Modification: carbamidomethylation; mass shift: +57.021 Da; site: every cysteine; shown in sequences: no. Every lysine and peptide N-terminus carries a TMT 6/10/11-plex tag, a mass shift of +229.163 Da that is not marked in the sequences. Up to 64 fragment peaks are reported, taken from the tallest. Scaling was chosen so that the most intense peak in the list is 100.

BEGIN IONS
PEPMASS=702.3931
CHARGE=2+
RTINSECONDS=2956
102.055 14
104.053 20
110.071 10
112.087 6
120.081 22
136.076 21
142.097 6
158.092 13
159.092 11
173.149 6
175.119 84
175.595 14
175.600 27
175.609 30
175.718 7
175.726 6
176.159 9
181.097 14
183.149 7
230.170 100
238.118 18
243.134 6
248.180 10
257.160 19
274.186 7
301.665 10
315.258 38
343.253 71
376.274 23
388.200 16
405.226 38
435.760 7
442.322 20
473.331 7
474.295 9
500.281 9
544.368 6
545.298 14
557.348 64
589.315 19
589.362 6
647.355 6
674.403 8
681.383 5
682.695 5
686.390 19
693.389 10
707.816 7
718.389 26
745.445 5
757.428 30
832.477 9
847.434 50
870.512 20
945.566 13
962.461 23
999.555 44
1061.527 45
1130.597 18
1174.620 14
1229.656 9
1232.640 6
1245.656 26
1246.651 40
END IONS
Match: IVDEALEMVR (confidence 0.99)
Modifications: only the fixed ones
Elemental formula: C58[13C]4H107N14[15N]O19S
Theoretical neutral mass: 1402.7693 Da
Explained intensity: 64%
Bond coverage: 9 of 9
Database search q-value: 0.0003
Matched peaks: imm. E = 102.055 | imm. M = 104.053 | imm. R-NH3 = 112.087 | y1-NH3 = 158.092 | y1 = 175.119 | tag ion = 230.170 | internal-LE = 243.134 | y2-NH3 = 257.160 | y2 = 274.186 | a1 = 315.258 | b1 = 343.253 | y3-NH3 = 388.200 | y3 = 405.226 | b2 = 442.322 | b3 = 557.348 | y5 = 647.355 | b4 = 686.390 | parent-H2O²⁺ = 693.389 | y6 = 718.389 | b5 = 757.428 | y7 = 847.434 | b6 = 870.512 | y8 = 962.461 | b7 = 999.555 | y9 = 1061.527 | b8 = 1130.597 | b9 = 1229.656

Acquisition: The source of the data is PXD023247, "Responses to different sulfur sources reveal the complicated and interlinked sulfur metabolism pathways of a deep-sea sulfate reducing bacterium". Source organism: Oceanidesulfovibrio marinus. The proteins were cleaved with trypsin. These are HCD spectra acquired on Q Exactive Plus.